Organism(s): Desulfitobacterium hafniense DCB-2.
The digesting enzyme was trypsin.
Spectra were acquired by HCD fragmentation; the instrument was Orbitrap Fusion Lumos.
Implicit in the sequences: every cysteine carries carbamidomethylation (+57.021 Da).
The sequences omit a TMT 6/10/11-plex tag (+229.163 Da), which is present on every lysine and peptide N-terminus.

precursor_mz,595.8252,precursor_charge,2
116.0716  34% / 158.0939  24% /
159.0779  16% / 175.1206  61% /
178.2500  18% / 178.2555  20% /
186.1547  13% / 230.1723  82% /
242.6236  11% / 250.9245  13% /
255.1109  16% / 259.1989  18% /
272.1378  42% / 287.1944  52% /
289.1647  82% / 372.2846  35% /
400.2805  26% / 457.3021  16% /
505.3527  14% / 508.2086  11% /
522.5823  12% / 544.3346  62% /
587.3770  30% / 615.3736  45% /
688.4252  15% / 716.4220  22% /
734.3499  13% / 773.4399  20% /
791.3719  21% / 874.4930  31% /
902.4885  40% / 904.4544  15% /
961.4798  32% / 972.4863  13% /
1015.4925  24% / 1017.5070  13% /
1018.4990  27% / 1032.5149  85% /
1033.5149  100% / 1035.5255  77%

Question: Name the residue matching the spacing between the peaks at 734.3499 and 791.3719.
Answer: The two peaks differ by 57.0220; this matches glycine (G), residue mass 57.0215.

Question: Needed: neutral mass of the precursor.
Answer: 1189.636 Da, where the mass equals 2 times (m/z − 1.00728).

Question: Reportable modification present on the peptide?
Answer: No.

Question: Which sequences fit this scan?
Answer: GIGSATGENR
Confidence in the match: very strong, 99%

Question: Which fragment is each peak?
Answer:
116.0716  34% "unknown" / 158.0939  24% "y1-NH3" /
159.0779  16% "int(SA)" / 175.1206  61% "y1" /
178.2500  18% "unknown" / 178.2555  20% "unknown" /
186.1547  13% "unknown" / 230.1723  82% "tag ion" /
242.6236  11% "unknown" / 250.9245  13% "unknown" /
255.1109  16% "unknown" / 259.1989  18% "a1" /
272.1378  42% "y2-NH3" / 287.1944  52% "b1" /
289.1647  82% "y2" / 372.2846  35% "a2" /
400.2805  26% "b2" / 457.3021  16% "b3" /
505.3527  14% "unknown" / 508.2086  11% "unknown" /
522.5823  12% "unknown" / 544.3346  62% "b4" /
587.3770  30% "a5" / 615.3736  45% "b5" /
688.4252  15% "a6" / 716.4220  22% "b6" /
734.3499  13% "y7" / 773.4399  20% "b7" /
791.3719  21% "y8" / 874.4930  31% "a8" /
902.4885  40% "b8" / 904.4544  15% "y9" /
961.4798  32% "unknown" / 972.4863  13% "unknown" /
1015.4925  24% "unknown" / 1017.5070  13% "unknown" /
1018.4990  27% "unknown" / 1032.5149  85% "unknown" /
1033.5149  100% "unknown" / 1035.5255  77% "unknown"